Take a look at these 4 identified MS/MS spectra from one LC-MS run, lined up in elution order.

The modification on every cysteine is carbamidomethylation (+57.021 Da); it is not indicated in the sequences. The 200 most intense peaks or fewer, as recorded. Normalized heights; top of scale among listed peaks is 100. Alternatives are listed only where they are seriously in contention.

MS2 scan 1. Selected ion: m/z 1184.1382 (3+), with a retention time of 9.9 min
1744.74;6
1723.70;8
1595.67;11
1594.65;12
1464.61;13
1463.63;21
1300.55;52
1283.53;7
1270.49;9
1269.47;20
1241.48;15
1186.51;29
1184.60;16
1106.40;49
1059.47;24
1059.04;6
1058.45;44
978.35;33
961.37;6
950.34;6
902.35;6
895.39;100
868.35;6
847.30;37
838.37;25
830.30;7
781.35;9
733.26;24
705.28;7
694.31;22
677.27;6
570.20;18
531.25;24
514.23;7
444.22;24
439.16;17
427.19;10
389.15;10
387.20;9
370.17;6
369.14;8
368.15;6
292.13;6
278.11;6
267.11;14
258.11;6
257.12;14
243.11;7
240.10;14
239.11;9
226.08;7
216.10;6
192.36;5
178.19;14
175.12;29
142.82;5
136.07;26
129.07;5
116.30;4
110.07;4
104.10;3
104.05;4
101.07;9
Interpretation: HEGDMYNMQYSSQQQEMYNQYGGSYSGPDR 99%
Modified residues: none
Precursor neutral mass: 3549.393 Da
Interpreted peaks:
101.07 → imm Q
104.05 → imm M
110.07 → imm H
136.07 → imm Y
175.12 → y1
216.10 → int SQ
239.11 → a2
240.10 → int QE-H2O
243.11 → int NQ
257.12 → y5-H2O^2
258.11 → int QE
267.11 → b2
278.11 → int YN
292.13 → int QY
370.17 → y3-NH3
387.20 → y3
389.15 → int QEM
427.19 → y4-NH3
439.16 → b4
444.22 → y4
514.23 → y5-NH3
531.25 → y5
570.20 → b5
694.31 → y6
733.26 → b6
781.35 → y7
838.37 → y8
847.30 → b7
895.39 → y9
978.35 → b8
1058.45 → y10
1106.40 → b9
1186.51 → y11
1269.47 → b10
1283.53 → y12-NH3
1300.55 → y12
1463.63 → y13
1594.65 → y14
1723.70 → y15

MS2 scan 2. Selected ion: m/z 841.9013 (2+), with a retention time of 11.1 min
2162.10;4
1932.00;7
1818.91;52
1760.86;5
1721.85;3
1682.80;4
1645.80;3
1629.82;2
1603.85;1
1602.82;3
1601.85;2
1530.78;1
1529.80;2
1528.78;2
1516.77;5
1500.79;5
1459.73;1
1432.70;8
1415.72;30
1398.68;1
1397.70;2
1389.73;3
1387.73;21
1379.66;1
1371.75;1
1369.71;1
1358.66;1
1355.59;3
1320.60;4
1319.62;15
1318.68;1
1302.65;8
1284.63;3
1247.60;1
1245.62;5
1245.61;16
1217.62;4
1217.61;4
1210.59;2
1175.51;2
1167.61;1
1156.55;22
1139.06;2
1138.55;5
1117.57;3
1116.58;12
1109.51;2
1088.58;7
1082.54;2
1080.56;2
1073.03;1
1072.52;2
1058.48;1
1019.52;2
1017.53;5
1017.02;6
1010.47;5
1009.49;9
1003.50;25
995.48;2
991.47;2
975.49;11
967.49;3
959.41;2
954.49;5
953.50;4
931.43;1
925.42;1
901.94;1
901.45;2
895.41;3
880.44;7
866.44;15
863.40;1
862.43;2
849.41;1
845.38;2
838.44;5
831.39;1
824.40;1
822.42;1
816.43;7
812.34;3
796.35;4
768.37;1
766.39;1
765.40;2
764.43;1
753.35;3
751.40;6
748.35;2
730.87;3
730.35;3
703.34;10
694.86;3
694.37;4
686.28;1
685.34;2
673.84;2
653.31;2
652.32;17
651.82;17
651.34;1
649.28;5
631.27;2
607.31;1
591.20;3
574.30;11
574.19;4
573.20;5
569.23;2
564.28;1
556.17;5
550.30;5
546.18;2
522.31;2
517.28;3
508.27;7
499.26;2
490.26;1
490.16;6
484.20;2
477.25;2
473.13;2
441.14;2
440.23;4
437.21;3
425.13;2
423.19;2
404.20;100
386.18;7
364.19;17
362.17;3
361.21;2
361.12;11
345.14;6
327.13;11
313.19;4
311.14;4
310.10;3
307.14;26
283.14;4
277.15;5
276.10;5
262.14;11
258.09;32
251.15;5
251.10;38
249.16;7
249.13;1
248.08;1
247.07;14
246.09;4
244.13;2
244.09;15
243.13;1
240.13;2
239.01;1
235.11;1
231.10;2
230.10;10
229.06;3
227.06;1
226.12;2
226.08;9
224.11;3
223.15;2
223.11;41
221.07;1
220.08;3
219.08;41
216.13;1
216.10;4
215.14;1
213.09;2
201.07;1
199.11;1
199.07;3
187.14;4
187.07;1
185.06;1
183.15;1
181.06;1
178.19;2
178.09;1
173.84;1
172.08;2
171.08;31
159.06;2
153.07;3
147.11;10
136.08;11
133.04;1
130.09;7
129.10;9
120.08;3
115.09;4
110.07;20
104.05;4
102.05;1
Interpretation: SYLYFEEKDFVDK 99%
Modified residues: none
Precursor neutral mass: 1681.788 Da
Interpreted peaks:
102.05 → imm E
120.08 → imm F
129.10 → y1-H2O
130.09 → y1-NH3
136.08 → imm Y
147.11 → y1
223.11 → a2
224.11 → a2 M+1
244.13 → y2-H2O
251.10 → b2
262.14 → y2
361.21 → y3
364.19 → b3
490.26 → y4-H2O
508.27 → y4
569.23 → int YFEE
751.40 → y6
862.43 → y7-H2O
880.44 → y7
991.47 → y8-H2O
1009.49 → y8
1138.55 → y9-H2O
1156.55 → y9
1319.62 → y10
1432.70 → y11
1682.80 → prec

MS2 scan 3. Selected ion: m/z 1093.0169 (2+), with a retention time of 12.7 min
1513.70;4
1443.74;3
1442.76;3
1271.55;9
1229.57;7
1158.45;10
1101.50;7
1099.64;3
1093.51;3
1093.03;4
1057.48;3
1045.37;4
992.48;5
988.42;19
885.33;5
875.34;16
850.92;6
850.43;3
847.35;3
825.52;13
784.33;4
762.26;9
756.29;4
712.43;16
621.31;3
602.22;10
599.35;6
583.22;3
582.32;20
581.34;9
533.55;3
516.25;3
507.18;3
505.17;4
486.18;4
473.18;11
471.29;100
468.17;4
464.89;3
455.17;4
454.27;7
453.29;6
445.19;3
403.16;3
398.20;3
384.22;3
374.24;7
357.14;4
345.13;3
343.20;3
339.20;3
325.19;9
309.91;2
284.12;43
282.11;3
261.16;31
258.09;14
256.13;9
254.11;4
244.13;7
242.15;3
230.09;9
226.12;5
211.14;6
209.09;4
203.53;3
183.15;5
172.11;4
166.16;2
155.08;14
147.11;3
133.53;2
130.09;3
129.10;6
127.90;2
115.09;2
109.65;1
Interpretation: DSPGEPCSQECIILQPLNK 99%
Modified residues: only the fixed ones
Precursor neutral mass: 2184.019 Da
Interpreted peaks:
129.10 → y1-H2O
130.09 → y1-NH3
147.11 → y1
155.08 → int PG
183.15 → int PL-CO
211.14 → int PL
226.12 → int QP
230.09 → int PC-CO
242.15 → int LQ
244.13 → y2-NH3
258.09 → int PC
261.16 → y2
282.11 → b3-H2O
284.12 → int PGE
325.19 → int PLN
339.20 → int LQP
357.14 → b4
374.24 → y3
403.16 → int ECI
454.27 → y4-NH3
468.17 → b5-H2O
471.29 → y4
473.18 → int PCSQ
486.18 → b5
505.17 → int CSQE
516.25 → int ECII
582.32 → y5-NH3
583.22 → b6
599.35 → y5
602.22 → int PCSQE
712.43 → y6
762.26 → int PCSQEC
825.52 → y7
850.43 → y14^2
1442.76 → y12

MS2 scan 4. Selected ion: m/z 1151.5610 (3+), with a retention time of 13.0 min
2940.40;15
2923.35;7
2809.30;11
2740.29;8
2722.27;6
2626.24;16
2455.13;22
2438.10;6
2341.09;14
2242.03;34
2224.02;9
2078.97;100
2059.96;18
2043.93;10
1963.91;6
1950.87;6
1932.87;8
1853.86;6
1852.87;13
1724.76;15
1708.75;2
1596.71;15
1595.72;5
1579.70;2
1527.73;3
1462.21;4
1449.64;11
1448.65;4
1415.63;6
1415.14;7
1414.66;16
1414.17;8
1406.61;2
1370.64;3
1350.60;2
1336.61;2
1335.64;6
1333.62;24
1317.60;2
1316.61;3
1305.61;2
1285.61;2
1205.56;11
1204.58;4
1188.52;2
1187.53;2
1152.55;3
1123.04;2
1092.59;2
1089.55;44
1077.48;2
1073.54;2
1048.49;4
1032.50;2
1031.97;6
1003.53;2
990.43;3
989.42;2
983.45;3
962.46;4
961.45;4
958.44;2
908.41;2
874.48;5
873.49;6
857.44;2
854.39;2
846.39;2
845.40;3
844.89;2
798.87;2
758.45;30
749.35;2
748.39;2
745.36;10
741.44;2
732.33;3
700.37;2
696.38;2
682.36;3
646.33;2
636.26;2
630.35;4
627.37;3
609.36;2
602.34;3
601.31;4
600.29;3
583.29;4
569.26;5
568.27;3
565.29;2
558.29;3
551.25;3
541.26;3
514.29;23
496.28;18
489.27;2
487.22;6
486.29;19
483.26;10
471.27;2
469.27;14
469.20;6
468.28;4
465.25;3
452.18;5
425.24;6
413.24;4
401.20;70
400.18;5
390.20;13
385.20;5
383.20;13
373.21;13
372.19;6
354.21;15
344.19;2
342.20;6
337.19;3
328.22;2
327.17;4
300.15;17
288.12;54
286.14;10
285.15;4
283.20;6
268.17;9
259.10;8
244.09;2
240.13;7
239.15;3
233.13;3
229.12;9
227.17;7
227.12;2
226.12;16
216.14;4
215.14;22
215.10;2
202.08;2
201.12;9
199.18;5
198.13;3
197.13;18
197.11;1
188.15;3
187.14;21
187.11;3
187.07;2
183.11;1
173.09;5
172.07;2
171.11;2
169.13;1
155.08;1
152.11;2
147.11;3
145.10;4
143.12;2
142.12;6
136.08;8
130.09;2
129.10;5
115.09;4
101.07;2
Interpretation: ITADLLSNGIDVYPQKEFDEDSEDRLVNEK 99%
Modified residues: none
Precursor neutral mass: 3451.661 Da
Interpreted peaks:
101.07 → imm Q
129.10 → y1-H2O
130.09 → y1-NH3
136.08 → imm Y
143.12 → int GI-CO
145.10 → int TA-CO
147.11 → y1
155.08 → int TA-H2O
171.11 → int GI
172.07 → int NG
173.09 → int TA
183.11 → int LS-H2O
187.07 → int AD
187.11 → int DV-CO
187.14 → a2
188.15 → a2 M+1
197.13 → b2-H2O
199.18 → int LL-CO
201.12 → int LS
202.08 → int SN
215.10 → int DV
215.14 → b2
216.14 → b2 M+1
226.12 → int PQ
227.12 → int PQ M+1
227.17 → int LL
229.12 → int DL
244.09 → int NE
259.10 → int SNG
268.17 → b3-H2O
285.15 → int NGI
286.14 → int GID
288.12 → int TAD
300.15 → int ADL
342.20 → int DLL
354.21 → int PQK
372.19 → y3-H2O
373.21 → a4
383.20 → b4-H2O
390.20 → y3
400.18 → int NGID
401.20 → b4
413.24 → int ADLL
483.26 → int PQKE
486.29 → a5
489.27 → y4
496.28 → b5-H2O
514.29 → b5
609.36 → b6-H2O
627.37 → b6
758.45 → y6
1089.55 → y9
1204.58 → y10
1333.62 → y11
1448.65 → y12
1595.72 → y13
1724.76 → y14
1852.87 → y15
1853.86 → y15 M+1
2059.96 → y17-H2O
2224.02 → y18-NH3
2438.10 → y20-NH3
2455.13 → y20
2722.27 → y23-NH3
2809.30 → y24-NH3

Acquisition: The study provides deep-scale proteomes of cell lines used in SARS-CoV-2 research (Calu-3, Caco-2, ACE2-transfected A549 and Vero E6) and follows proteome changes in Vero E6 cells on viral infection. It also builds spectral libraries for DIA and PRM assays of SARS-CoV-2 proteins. The digesting enzyme was trypsin. The instrument used was Orbitrap Fusion Lumos.